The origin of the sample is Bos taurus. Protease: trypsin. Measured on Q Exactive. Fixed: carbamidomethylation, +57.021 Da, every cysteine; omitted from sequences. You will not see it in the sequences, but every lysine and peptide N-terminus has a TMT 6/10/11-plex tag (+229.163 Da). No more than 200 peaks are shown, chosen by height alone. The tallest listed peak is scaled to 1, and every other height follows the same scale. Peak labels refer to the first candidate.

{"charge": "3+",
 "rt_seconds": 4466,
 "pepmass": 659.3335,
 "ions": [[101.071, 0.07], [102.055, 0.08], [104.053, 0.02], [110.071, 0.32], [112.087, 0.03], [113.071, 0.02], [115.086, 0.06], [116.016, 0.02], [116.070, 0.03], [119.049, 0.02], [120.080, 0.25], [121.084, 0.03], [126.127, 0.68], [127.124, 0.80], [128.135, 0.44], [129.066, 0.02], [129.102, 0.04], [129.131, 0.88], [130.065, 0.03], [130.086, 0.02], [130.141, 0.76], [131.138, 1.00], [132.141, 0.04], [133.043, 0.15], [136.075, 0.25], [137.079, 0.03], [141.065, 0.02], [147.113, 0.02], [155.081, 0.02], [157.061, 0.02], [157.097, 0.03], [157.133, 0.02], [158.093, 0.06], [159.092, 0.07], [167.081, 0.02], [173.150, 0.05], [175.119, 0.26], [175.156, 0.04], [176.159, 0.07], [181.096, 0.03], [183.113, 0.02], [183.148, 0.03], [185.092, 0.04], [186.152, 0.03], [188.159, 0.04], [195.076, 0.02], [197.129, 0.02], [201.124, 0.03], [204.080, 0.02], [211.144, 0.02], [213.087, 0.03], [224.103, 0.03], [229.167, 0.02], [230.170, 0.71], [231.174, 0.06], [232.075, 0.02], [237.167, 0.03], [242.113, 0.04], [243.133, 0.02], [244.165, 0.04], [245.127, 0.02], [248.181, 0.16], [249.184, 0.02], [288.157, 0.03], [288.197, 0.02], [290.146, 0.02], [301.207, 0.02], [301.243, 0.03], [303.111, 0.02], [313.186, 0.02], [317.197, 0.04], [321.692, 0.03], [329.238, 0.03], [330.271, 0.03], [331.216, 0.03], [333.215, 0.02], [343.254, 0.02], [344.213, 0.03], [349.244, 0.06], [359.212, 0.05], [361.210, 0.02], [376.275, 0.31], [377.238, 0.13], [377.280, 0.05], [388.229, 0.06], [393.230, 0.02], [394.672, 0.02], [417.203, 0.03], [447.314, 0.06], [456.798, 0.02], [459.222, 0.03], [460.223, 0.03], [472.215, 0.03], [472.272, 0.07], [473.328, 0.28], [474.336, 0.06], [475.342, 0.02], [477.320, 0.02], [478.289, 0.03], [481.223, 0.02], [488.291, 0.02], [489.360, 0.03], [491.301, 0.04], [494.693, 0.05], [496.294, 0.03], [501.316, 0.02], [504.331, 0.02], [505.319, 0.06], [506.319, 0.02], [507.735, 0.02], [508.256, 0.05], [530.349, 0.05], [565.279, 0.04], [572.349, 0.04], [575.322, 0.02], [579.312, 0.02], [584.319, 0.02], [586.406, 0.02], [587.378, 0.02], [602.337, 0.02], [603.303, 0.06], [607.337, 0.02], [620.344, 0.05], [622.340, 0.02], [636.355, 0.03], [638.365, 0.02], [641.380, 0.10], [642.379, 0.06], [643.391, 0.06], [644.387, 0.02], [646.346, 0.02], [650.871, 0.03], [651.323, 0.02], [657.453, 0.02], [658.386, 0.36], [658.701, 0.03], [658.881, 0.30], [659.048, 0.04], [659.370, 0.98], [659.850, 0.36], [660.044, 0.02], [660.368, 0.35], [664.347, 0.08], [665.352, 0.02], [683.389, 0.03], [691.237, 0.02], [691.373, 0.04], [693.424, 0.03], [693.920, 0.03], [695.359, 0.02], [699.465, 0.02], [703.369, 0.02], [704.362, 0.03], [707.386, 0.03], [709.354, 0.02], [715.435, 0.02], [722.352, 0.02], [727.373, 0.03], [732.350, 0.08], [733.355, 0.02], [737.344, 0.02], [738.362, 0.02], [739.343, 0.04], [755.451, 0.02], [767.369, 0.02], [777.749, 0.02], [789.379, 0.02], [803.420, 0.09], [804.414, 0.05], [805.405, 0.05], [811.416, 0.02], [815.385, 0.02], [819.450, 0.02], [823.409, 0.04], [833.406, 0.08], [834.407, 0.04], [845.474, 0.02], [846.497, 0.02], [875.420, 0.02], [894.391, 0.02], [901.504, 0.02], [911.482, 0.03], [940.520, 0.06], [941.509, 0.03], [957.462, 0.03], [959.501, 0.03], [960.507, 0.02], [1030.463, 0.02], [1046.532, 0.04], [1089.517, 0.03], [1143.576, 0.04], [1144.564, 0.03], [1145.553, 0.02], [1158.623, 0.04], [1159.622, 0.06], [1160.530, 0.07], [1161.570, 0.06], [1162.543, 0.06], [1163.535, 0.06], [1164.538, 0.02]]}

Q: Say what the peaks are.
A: 175.12 [y1] | 317.20 [y3] | 388.23 [y4] | 501.32 [y5] | 572.35 [y6] | 643.39 [y7] | 803.42 [y8] | 959.50 [y10] | 1046.53 [y11] | 1143.58 [y12] | 344.21 [b1] | 472.27 [b3] | 603.30 [b4] | 732.35 [b5] | 833.41 [b6] | 158.09 [y1-NH3] | 815.39 [b6-H2O] | 704.36 [a5] | 805.41 [a6] | 102.06 [imm E] | 104.05 [imm M] | 112.09 [imm R-NH3] | 133.04 [imm C(cam)] | 230.17 [intact tag] | 126.13 [reporter] | 127.12 [reporter] | 128.14 [reporter] | 129.13 [reporter] | 130.14 [reporter] | 131.14 [reporter] | 132.14 [reporter iso1] | 231.17 [intact tag iso1] | 733.36 [b5 iso1] | 834.41 [b6 iso1] | 960.51 [y10 iso1]

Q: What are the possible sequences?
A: NAGMETPSGVCAALAAAR
Confidence: confident

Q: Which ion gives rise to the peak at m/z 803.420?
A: At m/z 803.420: y8, corresponding to the last 8 residues (CAALAAAR), charge 1+.

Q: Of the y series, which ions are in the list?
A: y1, y3, y4, y5, y6, y7, y8, y10, y11 and y12.